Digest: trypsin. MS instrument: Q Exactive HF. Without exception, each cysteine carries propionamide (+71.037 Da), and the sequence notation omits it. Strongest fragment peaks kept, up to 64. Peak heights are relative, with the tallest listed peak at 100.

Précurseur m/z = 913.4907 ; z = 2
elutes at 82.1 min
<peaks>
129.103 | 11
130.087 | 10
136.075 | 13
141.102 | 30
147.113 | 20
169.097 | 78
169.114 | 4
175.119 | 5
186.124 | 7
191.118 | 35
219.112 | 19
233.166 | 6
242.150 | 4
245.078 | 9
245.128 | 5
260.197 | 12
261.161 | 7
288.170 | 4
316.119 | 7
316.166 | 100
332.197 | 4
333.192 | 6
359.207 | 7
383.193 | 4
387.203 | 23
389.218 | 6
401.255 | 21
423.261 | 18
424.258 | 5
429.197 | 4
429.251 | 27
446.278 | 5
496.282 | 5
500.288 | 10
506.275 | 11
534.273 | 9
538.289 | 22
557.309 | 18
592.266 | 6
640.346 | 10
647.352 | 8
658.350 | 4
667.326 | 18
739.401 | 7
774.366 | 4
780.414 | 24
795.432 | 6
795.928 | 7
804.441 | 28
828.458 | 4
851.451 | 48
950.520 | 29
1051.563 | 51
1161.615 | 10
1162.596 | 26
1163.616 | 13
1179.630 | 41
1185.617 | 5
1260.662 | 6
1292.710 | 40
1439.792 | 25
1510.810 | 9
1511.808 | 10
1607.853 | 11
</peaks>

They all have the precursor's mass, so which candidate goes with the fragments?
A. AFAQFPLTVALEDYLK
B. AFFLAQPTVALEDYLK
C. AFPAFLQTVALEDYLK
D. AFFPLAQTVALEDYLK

Option C.

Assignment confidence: 99%
Ion assignments:
129.103	y1-H2O
130.087	y1-NH3
136.075	immonium Y
141.102	int. PA-CO
147.113	y1
169.097	int. PA
191.118	a2
219.112	b2
233.166	int. FL-CO
242.150	int. LQ
245.078	int. ED
245.128	int. FP
260.197	y2
261.161	int. FL
288.170	a3
316.166	b3
332.197	int. AFL
359.207	a4
387.203	b4
389.218	int. FLQ
423.261	y3
429.197	int. ALED
429.251	int. PAFL
506.275	a5
534.273	b5
538.289	y4
557.309	int. PAFLQ
647.352	b6
667.326	y5
780.414	y6
795.432	y14-H2O++
795.928	y14-NH3++
804.441	y14++
851.451	y7
950.520	y8
1051.563	y9
1161.615	y10-H2O
1162.596	y10-NH3
1179.630	y10
1292.710	y11
1439.792	y12
1510.810	y13
1511.808	y13 isotope
1607.853	y14